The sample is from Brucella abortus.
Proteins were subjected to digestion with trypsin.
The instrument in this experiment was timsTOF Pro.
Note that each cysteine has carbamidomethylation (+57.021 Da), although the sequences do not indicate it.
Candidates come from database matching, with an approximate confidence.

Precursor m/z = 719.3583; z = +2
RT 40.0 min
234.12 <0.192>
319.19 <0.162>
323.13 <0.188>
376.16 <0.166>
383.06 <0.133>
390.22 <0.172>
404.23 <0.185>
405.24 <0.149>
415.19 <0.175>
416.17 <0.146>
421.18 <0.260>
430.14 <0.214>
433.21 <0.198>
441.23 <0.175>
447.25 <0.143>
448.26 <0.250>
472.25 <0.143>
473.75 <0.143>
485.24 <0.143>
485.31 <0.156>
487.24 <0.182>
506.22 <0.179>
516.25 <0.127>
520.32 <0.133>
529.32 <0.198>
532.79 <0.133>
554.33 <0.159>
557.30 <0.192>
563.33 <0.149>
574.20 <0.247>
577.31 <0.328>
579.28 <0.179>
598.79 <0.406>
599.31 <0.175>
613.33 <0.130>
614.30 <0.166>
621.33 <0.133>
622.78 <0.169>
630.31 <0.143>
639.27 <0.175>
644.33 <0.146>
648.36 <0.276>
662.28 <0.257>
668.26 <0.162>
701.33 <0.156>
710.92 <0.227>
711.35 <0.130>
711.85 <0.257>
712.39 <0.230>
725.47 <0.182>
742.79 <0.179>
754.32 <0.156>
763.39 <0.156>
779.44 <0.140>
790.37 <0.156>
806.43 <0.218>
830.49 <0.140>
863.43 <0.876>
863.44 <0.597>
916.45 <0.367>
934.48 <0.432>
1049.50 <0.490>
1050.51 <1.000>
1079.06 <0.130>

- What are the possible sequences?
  {"AGLFDAGGTMLASAR": 0.99}

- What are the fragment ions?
  863.44: y(9)
1049.50: y(11)
934.48: y(10)
598.79: y(12)++
916.45: y(10)-H2O
648.36: y(6)
806.43: y(8)
433.21: internal GLFD
404.23: y(4)
614.30: b(7)-H2O
790.37: b(9)
516.25: y(11)-H2O++

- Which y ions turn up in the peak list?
  y4, y6, y8, y9, y10, y11 and y12.

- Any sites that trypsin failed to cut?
  Missed sites: 0.

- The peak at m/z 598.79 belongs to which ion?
  Peak m/z 598.79 -> y(12)++: the last 12 residues (FDAGGTMLASAR), charge 2+.

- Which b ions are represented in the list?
  b9.